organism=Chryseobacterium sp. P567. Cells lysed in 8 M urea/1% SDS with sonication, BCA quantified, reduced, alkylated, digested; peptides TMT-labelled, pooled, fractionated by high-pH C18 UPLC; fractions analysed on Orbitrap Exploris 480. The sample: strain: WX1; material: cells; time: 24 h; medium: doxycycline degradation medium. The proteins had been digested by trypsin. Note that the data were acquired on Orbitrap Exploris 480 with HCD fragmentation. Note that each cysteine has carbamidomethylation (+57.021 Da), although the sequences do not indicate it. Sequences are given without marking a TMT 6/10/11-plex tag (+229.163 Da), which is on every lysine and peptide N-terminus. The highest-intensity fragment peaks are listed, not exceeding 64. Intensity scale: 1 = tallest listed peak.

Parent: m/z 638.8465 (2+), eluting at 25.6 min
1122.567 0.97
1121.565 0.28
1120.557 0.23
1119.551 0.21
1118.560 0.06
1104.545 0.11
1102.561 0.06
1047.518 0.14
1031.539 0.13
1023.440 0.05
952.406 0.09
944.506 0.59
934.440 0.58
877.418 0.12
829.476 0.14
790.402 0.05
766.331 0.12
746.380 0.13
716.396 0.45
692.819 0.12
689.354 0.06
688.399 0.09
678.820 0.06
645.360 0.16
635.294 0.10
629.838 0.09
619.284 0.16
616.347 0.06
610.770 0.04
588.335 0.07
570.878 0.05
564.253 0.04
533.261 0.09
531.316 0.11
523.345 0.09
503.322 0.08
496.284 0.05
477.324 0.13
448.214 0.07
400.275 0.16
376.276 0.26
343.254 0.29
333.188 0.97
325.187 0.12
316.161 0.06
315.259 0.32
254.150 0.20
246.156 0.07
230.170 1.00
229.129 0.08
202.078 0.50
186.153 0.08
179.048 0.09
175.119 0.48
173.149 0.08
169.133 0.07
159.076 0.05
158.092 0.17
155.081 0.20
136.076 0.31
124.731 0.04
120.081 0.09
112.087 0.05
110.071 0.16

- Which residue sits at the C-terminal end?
  Arginine, symbol R.

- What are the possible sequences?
    IGMGGALDSAR (secure, 99%)

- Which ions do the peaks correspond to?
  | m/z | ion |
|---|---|
| 112.087 | immonium R-NH3 |
| 158.092 | y1-NH3 |
| 159.076 | internal SA |
| 175.119 | y1 |
| 229.129 | y2-NH3 |
| 230.170 | cleaved tag |
| 246.156 | y2 |
| 315.259 | a1 |
| 316.161 | y3-NH3 |
| 333.188 | y3 |
| 343.254 | b1 |
| 400.275 | b2 |
| 448.214 | y4 |
| 503.322 | a3 |
| 531.316 | b3 |
| 588.335 | b4 |
| 629.838 | p-H2O++ |
| 645.360 | b5 |
| 688.399 | a6 |
| 689.354 | y7 |
| 716.396 | b6 |
| 746.380 | y8 |
| 829.476 | b7 |
| 877.418 | y9 |
| 934.440 | y10 |
| 944.506 | b8 |
| 1031.539 | b9 |